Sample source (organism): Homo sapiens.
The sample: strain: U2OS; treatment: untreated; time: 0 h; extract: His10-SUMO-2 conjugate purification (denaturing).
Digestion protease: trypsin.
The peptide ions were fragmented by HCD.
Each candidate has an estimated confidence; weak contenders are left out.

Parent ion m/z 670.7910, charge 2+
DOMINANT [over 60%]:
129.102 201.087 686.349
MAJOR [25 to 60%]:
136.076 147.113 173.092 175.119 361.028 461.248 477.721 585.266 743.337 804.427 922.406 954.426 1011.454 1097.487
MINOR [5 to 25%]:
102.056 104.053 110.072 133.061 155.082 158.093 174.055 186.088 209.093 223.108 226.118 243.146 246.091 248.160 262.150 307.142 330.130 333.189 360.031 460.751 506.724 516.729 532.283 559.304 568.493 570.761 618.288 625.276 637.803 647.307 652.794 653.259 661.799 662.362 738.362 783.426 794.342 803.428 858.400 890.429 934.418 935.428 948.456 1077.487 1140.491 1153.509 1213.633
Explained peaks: 147.113 = y1 +K, 585.266 = y5, 743.337 = y7 +AS, 954.426 = y9 +PN, 477.721 = y9^2+, 1011.454 = y10 +G, 1140.491 = y11 +E, 570.761 = y11^2+, 201.087 = b2 +AE, 330.130 = b3 +E, 129.102 = y1-H2O, 890.429 = y9-CH4SO, 173.092 = a2, 661.799 = p-H2O^2+, 102.056 = immonium E, 104.053 = immonium M
Ranking:
- AEEGPNASSGFM(+15.99)K (99%)
Modifications: oxidation on M12 | Theoretical neutral mass: 1339.5714 Da | Precursor error: -3.0 ppm | Cleavages seen: 6 of 12 | Protein match: Zinc finger protein 518A (ZNF518A, Q6AHZ1) | Location: 404-416 | Observed mass: 1339.567 Da | Residues the ladder does not order: A1-E2, P5-N6, A7-S8, S9-M12